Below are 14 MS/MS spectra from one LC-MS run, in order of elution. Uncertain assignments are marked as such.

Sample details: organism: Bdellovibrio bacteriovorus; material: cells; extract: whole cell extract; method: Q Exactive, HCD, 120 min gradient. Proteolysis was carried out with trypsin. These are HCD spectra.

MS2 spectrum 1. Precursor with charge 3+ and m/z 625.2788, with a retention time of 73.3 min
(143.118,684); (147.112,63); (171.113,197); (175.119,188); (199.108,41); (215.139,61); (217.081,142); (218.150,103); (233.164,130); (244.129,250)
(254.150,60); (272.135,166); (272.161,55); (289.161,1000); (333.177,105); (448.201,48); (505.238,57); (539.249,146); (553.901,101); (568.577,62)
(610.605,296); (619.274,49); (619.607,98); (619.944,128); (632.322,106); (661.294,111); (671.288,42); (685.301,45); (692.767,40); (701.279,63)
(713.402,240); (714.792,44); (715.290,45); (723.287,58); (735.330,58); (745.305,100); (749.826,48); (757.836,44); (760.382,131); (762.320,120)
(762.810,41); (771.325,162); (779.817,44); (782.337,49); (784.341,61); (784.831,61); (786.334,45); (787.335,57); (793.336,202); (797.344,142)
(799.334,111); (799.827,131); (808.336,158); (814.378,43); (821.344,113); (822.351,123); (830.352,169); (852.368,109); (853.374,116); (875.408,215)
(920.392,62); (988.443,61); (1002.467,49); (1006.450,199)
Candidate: GITISTTHVEYETDNR and a calcium ion in place of two protons (+37.947 Da), position not fixed by the fragments
Assignment confidence: tentative
Explained peaks:
289.161 y2
143.118 a2
793.336 b14^2+
171.113 b2
175.119 y1
272.135 y2-NH3
539.249 b10^2+
217.081 int(TD)
797.344 y6
619.944 precursor-NH3^3+ 13C
852.368 y14^2+
745.305 y12^2+
619.607 precursor-NH3^3+
568.577 y14^3+
215.139 int(IT)
784.341 b14-H2O^2+
254.150 b3-H2O
505.238 y4
272.161 b3
619.274 precursor-H2O^3+
685.301 b12^2+

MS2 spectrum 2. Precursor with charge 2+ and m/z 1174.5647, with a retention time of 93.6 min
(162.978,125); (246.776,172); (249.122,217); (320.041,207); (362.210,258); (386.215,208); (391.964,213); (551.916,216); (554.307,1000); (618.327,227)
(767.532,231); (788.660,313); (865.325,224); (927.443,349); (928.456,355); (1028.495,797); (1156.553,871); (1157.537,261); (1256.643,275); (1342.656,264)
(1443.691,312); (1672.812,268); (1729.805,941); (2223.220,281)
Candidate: TFLGQAGGGDTSVQTGMGGAPAGGPR as its M+1 isotope
Assignment confidence: fairly confident
Explained peaks:
554.307 y6
1729.805 y20
1156.553 y13
1028.495 y12
927.443 y11
1443.691 y16
1342.656 y15
362.210 b3
618.327 b6
249.122 b2
386.215 y4

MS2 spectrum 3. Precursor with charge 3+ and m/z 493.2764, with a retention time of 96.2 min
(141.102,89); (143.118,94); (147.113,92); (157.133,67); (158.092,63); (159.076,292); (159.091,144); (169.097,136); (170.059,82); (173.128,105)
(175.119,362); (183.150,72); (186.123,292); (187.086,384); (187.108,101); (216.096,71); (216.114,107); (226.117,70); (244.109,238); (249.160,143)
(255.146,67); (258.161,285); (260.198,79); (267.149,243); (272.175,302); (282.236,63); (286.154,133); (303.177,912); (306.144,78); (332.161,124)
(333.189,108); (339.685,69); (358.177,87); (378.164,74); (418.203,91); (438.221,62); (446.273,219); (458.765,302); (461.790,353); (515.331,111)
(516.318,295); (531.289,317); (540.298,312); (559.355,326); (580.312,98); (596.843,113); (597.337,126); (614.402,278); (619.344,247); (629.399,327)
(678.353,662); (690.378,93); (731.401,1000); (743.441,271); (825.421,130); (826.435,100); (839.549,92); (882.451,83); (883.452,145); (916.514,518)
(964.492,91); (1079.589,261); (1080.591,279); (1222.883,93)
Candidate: VWIYK[+57.0215]GDILSAR
Assignment confidence: leaning
Explained peaks:
731.401 y7
916.514 y8
175.119 y1
559.355 y5
531.289 y9-H2O^2+
540.298 y9^2+
458.765 y8^2+
258.161 a2
1080.591 y9 13C
1079.589 y9
446.273 y4
159.091 imm W
286.154 b2
596.843 y10^2+
333.189 y3
158.092 y1-NH3

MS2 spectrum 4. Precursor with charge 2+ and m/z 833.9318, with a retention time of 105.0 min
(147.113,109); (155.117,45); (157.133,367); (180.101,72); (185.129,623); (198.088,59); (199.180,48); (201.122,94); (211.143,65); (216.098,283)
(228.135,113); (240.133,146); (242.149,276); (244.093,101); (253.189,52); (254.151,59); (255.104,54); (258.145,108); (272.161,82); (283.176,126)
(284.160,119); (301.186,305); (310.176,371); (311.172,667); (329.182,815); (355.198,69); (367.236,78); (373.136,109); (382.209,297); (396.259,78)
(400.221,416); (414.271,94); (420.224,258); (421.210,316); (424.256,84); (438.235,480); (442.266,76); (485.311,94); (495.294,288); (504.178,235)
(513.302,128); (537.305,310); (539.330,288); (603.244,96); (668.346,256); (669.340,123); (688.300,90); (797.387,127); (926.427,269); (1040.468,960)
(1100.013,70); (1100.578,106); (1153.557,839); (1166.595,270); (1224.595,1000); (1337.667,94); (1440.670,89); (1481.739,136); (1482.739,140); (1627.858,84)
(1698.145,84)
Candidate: IAGSLALNEEMVQYK as its M+1 isotope
Assignment confidence: confident
Explained peaks:
1224.595 y10
1040.468 y8
1153.557 y9
329.182 b4
311.172 b4-H2O
185.129 b2
438.235 y3
310.176 y2
157.133 a2
421.210 y3-NH3
537.305 y4
301.186 a4
495.294 b6-H2O
216.098 int(AGS)
242.149 b3
926.427 y7
420.224 y3-H2O
668.346 y5
504.178 int(NEEM)
240.133 int(GSL-H2O)
1482.739 y13 13C
1481.739 y13
513.302 b6
797.387 y6
669.340 y11^2+
228.135 int(LN)
373.136 int(NEE)
147.113 y1
258.145 int(GSL)
244.093 int(NE)
201.122 int(SL)
485.311 a6
414.271 a5
1337.667 y11
424.256 b5-H2O
272.161 int(SLA)
442.266 b5
198.088 int(AGS-H2O)
254.151 int(SLA-H2O)

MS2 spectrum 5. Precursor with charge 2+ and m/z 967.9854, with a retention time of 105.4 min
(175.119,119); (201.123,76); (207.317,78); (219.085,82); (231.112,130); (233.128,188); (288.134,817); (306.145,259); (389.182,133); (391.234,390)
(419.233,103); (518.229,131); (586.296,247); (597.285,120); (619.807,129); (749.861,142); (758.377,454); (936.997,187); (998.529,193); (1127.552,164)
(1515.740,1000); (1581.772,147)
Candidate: FTGLPYQEADLLSQSHK as its M+1 isotope
Assignment confidence: fairly confident
Explained peaks:
1515.740 y13
288.134 b3-H2O
758.377 y13^2+
391.234 a4
306.145 b3
586.296 y5
998.529 y9
749.861 y13-NH3^2+
389.182 int(PYQ)
518.229 int(PYQE)
231.112 b2-H2O
619.807 y11-NH3^2+
419.233 b4
201.123 int(LS)

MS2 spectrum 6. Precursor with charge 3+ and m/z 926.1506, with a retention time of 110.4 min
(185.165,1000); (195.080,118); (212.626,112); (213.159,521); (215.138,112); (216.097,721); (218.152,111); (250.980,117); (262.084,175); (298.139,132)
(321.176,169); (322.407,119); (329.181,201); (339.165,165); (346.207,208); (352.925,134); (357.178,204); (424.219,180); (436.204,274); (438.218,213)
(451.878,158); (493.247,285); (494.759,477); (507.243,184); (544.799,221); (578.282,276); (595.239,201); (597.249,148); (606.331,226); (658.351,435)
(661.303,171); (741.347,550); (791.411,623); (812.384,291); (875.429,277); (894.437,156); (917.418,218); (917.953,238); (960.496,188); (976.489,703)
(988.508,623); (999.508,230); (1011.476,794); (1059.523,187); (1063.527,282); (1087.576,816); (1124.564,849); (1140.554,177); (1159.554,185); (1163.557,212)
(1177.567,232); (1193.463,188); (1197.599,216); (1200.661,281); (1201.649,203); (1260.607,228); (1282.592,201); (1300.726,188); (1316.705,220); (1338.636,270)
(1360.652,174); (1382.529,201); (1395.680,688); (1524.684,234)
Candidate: VIPEAPHETLIVLDANSGQNALM[+15.9949]QAK as its M+1 isotope
Assignment confidence: fairly confident
Explained peaks:
185.165 a2
1124.564 y21-H2O^2+
1087.576 b10
976.489 y9
791.411 y7
213.159 b2
493.247 y4
1063.527 y10
1200.661 b11
1177.567 y11
606.331 y5
346.207 y3
329.181 y3-NH3
1159.554 y11-H2O
298.139 int(PEA)
218.152 y2

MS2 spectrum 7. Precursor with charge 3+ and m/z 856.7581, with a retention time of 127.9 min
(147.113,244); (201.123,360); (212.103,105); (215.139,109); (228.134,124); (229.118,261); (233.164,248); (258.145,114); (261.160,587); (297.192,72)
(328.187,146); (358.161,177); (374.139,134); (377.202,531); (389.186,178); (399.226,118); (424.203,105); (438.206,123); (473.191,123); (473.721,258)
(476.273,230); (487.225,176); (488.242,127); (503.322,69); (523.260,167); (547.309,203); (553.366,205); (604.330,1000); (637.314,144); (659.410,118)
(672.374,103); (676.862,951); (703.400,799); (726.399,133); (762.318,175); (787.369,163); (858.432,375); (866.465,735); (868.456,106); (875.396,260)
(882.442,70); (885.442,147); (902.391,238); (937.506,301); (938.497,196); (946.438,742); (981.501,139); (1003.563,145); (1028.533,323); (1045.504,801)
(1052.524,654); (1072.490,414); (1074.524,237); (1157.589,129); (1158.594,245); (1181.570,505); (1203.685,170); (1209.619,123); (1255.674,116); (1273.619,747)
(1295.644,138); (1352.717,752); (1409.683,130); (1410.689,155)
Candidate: KMEPM[+15.9949]EIAVIDIEDAYVGAVTEK as its M+1 isotope
Assignment confidence: fairly confident
Other contenders: KM[+15.9949]EPMEIAVIDIEDAYVGAVTEK as its M+1 isotope, doubtful
Positional isomers that this scan does not fully resolve.
Explained peaks (top candidate):
604.330 y6
1045.504 b9
703.400 y7
1273.619 b11
946.438 b8
866.465 y8
1052.524 y10
377.202 y3
1181.570 y11
201.123 int(VT)
937.506 y9
229.118 int(ID)
875.396 b7
473.721 b8^2+
1158.594 b10
147.113 y1
476.273 y4
547.309 y5
389.186 b3
358.161 int(DIE)
487.225 int(PM[+15.9949]EI)
762.318 b6
523.260 b9^2+
1410.689 y13 13C
328.187 int(VID)
637.314 b11^2+
374.139 int(EPM[+15.9949])
1409.683 y13
228.134 int(VGA)
1209.619 b11-CH4SO
438.206 b7^2+
473.191 int(DIED)
399.226 int(AVID)
258.145 y2-H2O
882.442 b8-CH4SO

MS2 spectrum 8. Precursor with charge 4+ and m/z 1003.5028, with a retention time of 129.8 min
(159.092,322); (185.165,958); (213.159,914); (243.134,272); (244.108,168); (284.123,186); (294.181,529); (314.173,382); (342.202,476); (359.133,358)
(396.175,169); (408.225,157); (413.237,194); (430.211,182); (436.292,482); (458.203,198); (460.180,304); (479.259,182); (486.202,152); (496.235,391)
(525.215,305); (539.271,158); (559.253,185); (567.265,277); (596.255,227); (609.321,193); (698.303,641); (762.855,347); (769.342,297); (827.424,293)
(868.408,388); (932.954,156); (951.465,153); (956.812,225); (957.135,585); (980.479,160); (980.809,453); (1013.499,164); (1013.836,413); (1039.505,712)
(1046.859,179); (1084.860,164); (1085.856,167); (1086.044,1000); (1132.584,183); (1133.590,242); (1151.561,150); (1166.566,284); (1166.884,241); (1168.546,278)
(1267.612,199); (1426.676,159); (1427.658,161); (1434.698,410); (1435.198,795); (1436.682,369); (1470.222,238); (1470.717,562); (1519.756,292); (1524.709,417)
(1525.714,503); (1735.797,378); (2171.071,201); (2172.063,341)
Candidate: VLEATGWDVVAPANFHMPPLKPNPC[+57.0215]VEPDFAISDFK as its M+2 isotope
Assignment confidence: confident
Explained peaks:
1086.044 y19^2+
185.165 a2
213.159 b2
1435.198 y25^2+ 13C
1039.505 y9
698.303 int(PANFHM)
1470.717 y26^2+ 13C
294.181 y2
1525.714 y13 13C
436.292 int(PPLK)
342.202 b3
980.809 y26^3+ 13C
1524.709 y13
1013.836 y27^3+ 13C
1434.698 y25^2+
496.235 y4
868.408 y15^2+
314.173 int(LEA)
1735.797 y15
359.133 int(GWD)
762.855 y13^2+
2172.063 y19 13C
159.092 imm W
460.180 int(TGWD)
827.424 y7
1519.756 y27^2+
1168.546 y10
567.265 int(PANFH)
243.134 int(LE)
1470.222 y26^2+
956.812 y25^3+
2171.071 y19
1267.612 y11
458.203 int(GWDV)
413.237 b4
609.321 y5
244.108 int(GW)
1013.499 y27^3+
1084.860 y29^3+
1427.658 y12
980.479 y26^3+
486.202 int(PC[+57.0215]VE)
1151.561 y20^2+

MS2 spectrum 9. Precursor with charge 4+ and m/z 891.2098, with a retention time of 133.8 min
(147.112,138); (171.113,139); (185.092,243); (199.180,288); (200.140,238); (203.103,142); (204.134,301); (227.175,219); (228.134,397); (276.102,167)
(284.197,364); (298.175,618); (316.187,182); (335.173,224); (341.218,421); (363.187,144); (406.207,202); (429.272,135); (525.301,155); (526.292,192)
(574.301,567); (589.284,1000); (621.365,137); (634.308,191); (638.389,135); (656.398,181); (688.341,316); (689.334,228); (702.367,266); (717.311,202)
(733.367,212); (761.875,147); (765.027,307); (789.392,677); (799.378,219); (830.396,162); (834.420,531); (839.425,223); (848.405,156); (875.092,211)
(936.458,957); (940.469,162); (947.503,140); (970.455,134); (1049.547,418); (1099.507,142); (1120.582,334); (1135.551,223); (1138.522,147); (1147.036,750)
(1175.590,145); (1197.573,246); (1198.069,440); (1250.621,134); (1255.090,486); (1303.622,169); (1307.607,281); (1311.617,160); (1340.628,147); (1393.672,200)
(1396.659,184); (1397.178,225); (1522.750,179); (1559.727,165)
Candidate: TTLLNLLGLIDTPSNGHLEFAGEDVTHLPESEK as its M+1 isotope
Assignment confidence: confident
Explained peaks:
589.284 y5
1147.036 y21^2+
298.175 b3-H2O
1255.090 y23^2+
1198.069 y22^2+ 13C
341.218 int(LLN)
284.197 int(LLG)
765.027 y21^3+
702.367 y6
1197.573 y22^2+
185.092 b2-H2O
839.425 y7
1393.672 y13-H2O
526.292 b5-NH3
1396.659 y26^2+
316.187 b3
656.398 b6
940.469 y8
1311.617 y24^2+
525.301 b5-H2O
1138.522 y21-NH3^2+
1340.628 y12
363.187 y3
203.103 b2
147.112 y1
638.389 b6-H2O
429.272 b4

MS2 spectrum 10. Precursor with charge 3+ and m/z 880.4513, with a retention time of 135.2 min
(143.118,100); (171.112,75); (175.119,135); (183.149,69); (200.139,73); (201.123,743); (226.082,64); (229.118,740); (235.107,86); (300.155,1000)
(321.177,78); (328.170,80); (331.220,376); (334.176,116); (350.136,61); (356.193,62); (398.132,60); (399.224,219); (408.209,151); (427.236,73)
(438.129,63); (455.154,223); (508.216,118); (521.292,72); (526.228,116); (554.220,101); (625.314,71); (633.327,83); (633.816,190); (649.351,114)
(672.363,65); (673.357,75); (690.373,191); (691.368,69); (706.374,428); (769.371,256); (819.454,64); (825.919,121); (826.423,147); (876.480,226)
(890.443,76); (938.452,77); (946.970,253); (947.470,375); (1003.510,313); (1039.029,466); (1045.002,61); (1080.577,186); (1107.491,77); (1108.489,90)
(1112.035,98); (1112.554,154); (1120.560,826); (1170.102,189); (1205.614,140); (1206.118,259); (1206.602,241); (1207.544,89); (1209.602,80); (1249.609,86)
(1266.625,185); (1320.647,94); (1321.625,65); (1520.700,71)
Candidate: DIAVYALNQLGVDQYGLDLMDRR as its M+1 isotope
Assignment confidence: confident
Explained peaks:
300.155 b3
1120.560 y19^2+
201.123 a2
229.118 b2
1039.029 y18^2+
331.220 y2
947.470 y16^2+ 13C
1003.510 y17^2+
1206.118 y21^2+ 13C
769.371 y13^2+
946.970 y16^2+
399.224 b4
690.373 y5
633.816 y10^2+
1170.102 y20^2+
1266.625 y10
826.423 y14^2+ 13C
1205.614 y21^2+
175.119 y1
825.919 y14^2+
334.176 int(AVY)
143.118 int(AV-CO)
235.107 int(YA)
1249.609 y10-NH3
633.327 b6
938.452 y16-NH3^2+
171.112 int(AV)
672.363 y5-H2O
356.193 int(LNQ)

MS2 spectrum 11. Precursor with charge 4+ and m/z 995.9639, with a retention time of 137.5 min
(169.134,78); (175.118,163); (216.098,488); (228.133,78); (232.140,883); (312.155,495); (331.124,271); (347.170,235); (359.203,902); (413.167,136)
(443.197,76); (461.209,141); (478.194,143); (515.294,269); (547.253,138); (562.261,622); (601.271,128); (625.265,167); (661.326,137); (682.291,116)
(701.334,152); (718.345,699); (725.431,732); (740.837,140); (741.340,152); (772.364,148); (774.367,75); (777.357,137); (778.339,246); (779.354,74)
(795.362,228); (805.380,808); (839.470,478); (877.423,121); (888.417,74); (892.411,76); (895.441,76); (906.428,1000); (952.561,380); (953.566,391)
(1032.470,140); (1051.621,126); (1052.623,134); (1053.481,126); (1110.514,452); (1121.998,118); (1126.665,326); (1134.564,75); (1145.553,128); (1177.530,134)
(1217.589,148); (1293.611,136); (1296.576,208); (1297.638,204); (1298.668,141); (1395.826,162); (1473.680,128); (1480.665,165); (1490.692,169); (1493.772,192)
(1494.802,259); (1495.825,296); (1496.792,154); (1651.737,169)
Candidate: NTDFFGLVDGLNFAVQYQGKNGNPSGEGFTSGVTNN[+0.9840]GR as its M+1 isotope
Assignment confidence: fairly confident
Explained peaks:
906.428 y9
232.140 y2
805.380 y8
718.345 y7
562.261 y5
216.098 b2
1110.514 y11
331.124 b3
778.339 b7-NH3
347.170 y3
795.362 b7
1296.576 y13
1651.737 y17
625.265 b5
1480.665 y15
175.118 y1
741.340 y15^2+ 13C
478.194 b4
461.209 y4
740.837 y15^2+
547.253 y11-NH3^2+
661.326 y6
777.357 b7-H2O
1293.611 b12
1053.481 y10
682.291 b6
228.133 int(LN)
443.197 y4-H2O
888.417 y9-H2O

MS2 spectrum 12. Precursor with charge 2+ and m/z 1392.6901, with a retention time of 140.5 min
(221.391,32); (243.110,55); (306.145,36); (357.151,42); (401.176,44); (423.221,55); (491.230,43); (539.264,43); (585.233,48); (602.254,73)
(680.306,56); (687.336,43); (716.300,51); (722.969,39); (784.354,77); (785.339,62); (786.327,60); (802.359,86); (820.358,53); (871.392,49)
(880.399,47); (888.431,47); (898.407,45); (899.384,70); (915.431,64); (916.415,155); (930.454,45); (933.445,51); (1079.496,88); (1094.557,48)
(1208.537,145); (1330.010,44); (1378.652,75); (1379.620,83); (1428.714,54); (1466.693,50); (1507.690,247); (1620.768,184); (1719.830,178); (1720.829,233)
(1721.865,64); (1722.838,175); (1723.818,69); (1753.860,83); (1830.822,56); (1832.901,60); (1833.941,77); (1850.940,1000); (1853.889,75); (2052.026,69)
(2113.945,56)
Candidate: FASANQNSLPPVEWDFAHEGLEIVL as its M+1 isotope
Assignment confidence: fairly confident
Explained peaks:
1850.940 y16
916.415 b9-NH3
802.359 b8-H2O
1753.860 y15
602.254 b6-NH3
915.431 b9-H2O
1832.901 y16-H2O
423.221 int(PPVE)
1428.714 y12
820.358 b8
716.300 b7-NH3
933.445 b9
401.176 int(SANQ)
491.230 b5
357.151 int(NQN)
306.145 b3

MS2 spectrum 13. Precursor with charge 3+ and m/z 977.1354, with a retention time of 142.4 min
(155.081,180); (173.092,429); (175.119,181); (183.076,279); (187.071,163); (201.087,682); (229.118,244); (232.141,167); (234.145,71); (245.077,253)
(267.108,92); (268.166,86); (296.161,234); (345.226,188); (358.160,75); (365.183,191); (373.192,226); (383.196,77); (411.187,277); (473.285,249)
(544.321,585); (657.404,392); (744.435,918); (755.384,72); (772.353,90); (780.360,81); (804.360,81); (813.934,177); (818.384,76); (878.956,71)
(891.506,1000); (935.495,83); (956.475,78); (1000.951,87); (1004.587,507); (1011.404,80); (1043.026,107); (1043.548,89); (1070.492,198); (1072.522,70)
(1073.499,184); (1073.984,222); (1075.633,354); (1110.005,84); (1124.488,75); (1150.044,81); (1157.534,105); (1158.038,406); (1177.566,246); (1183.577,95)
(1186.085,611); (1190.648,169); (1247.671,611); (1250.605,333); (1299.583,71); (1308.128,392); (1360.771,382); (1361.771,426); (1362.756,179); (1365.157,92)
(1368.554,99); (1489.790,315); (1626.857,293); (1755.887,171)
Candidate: EALDEGNDSEIEHELGDALFSLAQLGR as its M+1 isotope
Assignment confidence: confident
Explained peaks:
891.506 y8
744.435 y7
201.087 b2
1186.085 y22^2+
1247.671 y12
544.321 y5
1004.587 y9
173.092 a2
1361.771 y13 13C
657.404 y6
1308.128 y24^2+
1360.771 y13
1075.633 y10
1250.605 y23^2+
1489.790 y14
1626.857 y15
183.076 b2-H2O
411.187 b4-H2O
245.077 int(DE)
473.285 y4
1177.566 y22-NH3^2+
229.118 int(LD)
296.161 b3-H2O
345.226 y3
175.119 y1
813.934 y15^2+
1755.887 y16
1190.648 y11
232.141 y2
187.071 int(EG)
1043.026 y19^2+
267.108 int(EH)
358.160 int(LDE)
1299.583 y24-NH3^2+

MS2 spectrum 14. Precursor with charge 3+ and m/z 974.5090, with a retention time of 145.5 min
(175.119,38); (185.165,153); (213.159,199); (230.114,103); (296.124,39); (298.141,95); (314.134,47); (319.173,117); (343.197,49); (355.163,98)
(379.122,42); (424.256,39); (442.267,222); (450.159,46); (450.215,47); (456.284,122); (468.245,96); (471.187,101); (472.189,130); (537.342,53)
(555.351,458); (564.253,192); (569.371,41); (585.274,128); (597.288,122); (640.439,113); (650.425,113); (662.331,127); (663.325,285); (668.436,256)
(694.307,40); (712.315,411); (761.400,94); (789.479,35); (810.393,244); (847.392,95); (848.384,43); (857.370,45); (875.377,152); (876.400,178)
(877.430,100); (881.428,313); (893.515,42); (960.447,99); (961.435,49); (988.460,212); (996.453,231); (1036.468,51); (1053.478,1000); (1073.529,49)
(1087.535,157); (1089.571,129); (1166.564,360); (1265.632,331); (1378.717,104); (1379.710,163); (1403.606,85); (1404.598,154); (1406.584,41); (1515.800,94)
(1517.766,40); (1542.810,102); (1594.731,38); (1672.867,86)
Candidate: VILTGAIPAGELEDYIVLGDAFVNMGSR as its M+1 isotope
Assignment confidence: confident
Explained peaks:
1053.478 y10
555.351 b6
1166.564 y11
1265.632 y12
881.428 y8
663.325 y6
668.436 b7
810.393 y7
996.453 y9
213.159 b2
564.253 y5
1379.710 y13 13C
185.165 a2
597.288 int(PAGELE)
319.173 y3
640.439 a7
650.425 b7-H2O
1378.717 y13
230.114 int(TGA)
1542.810 b15
355.163 int(PAGE)
468.245 int(PAGEL)
537.342 b6-H2O
343.197 int(LTGA)
450.215 y4
175.119 y1